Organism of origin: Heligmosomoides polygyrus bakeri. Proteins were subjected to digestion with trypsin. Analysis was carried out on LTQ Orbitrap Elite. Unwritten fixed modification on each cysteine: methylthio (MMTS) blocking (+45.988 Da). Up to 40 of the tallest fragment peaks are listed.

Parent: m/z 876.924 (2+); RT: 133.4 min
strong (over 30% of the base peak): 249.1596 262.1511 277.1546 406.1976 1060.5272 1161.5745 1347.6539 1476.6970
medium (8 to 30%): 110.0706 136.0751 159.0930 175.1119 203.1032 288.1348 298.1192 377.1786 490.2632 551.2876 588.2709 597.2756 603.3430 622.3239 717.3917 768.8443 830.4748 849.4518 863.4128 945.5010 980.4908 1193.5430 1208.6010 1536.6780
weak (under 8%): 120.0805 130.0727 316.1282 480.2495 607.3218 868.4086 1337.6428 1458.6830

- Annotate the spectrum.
  262.1511 is y2, 377.1786 is y3, 490.2632 is y4, 603.3430 is y5, 717.3917 is y6, 830.4748 is y7, 945.5010 is y8, 1060.5272 is y9, 1161.5745 is y10, 1347.6539 is y11, 1476.6970 is y12, 277.1546 is b2, 406.1976 is b3, 1458.6830 is y12-H2O, 249.1596 is a2, 868.4086 is prec-NH3^2+, 288.1348 is internal WT, 298.1192 is internal EW-H2O, 316.1282 is internal EW, 136.0751 is imm Y, 159.0930 is imm W

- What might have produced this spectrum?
  YIEWTDDLNLLDSR, probability 99%